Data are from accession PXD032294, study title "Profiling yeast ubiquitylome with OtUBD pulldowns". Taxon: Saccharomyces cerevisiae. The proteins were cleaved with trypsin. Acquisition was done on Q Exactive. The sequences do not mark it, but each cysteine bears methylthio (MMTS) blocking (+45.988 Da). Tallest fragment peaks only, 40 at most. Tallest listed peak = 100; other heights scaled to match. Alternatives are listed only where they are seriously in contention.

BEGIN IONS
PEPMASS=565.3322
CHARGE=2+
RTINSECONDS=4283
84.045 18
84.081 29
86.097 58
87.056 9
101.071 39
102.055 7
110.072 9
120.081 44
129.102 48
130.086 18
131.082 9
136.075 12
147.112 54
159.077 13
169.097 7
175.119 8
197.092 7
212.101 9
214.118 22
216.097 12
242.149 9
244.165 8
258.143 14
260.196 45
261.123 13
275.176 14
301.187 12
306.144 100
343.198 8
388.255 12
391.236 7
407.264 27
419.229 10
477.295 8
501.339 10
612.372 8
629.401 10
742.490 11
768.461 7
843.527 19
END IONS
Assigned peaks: 84.05 (immonium Q-NH3) | 84.08 (immonium K-NH3) | 86.10 (immonium L/I) | 101.07 (immonium Q) | 129.10 (y1-H2O) | 130.09 (y1-NH3) | 131.08 (a2) | 147.11 (y1) | 159.08 (b2) | 258.14 (y2-NH3) | 275.18 (y2) | 343.20 (int QTL) | 388.26 (y3) | 477.30 (y8-H2O(2+)) | 501.34 (y4) | 612.37 (y5-NH3) | 629.40 (y5) | 742.49 (y6) | 843.53 (y7)
Rank 1: ASQTLQIIQK
Match confidence: 0.99
Mods: none | Share of listed intensity explained: 51% | Backbone bonds with an ion: 8 of 9 | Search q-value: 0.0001 | Protein match: Protein transport protein SEC39 (SEC39, Q12745) | Species: Saccharomyces cerevisiae | Observed mass: 1128.650 Da